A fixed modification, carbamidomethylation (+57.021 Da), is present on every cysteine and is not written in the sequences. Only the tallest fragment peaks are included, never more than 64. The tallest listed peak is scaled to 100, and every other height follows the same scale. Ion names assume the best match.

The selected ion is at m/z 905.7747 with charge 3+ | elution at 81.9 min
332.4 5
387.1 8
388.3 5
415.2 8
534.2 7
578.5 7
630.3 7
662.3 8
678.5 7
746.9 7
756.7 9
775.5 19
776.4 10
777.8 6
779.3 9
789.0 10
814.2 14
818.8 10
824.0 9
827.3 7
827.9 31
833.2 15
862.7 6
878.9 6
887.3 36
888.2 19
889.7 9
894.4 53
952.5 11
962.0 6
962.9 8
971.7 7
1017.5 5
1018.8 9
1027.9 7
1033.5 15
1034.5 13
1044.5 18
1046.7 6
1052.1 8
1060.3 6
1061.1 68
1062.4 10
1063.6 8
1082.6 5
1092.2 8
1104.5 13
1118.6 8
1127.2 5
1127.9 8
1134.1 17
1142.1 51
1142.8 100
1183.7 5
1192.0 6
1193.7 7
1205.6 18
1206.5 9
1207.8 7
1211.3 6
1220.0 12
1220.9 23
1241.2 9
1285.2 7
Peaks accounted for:
mz,ion
415.2,b4-H2O
534.2,y5
662.3,y6
746.9,b13-H2O²⁺
775.5,y7
776.4,y7 iso1
779.3,y14²⁺
827.9,y15²⁺
833.2,b15-H2O²⁺
952.5,y17²⁺
962.0,b17-H2O²⁺
1033.5,y9
1044.5,b9-H2O
1062.4,b9
1082.6,b19-H2O²⁺
1104.5,y10
1127.2,b20²⁺
1142.1,y20²⁺
1205.6,y11
1206.5,y11 iso1
1220.0,y22²⁺
Putative peptide: EFGVYSELHPHTITAEEIQAMNAK (almost certain)
Molecular formula: C120H183N31O39S | Calculated monoisotopic mass: 2714.3010 Da | Explained intensity: 33% | Cleavages seen: 12 of 23

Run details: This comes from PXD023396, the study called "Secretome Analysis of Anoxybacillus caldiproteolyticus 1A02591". The sample material stems from Thermaerobacillus caldiproteolyticus. Conditions of this sample: strain: 1A02591; material: culture supernatant (secretome); medium: casein medium (0.3% casein, 0.2% yeast extract, artificial seawater, pH 7.5); time: 12 h growth at 55°C; extract: TCA/acetone precipitated proteins, trypsin digest; genome: JAEILW000000000. Proteins were cut into peptides with trypsin. Spectra were recorded on LTQ Orbitrap Elite using CID fragmentation. The fragment scans are low resolution (about ±0.5 m/z).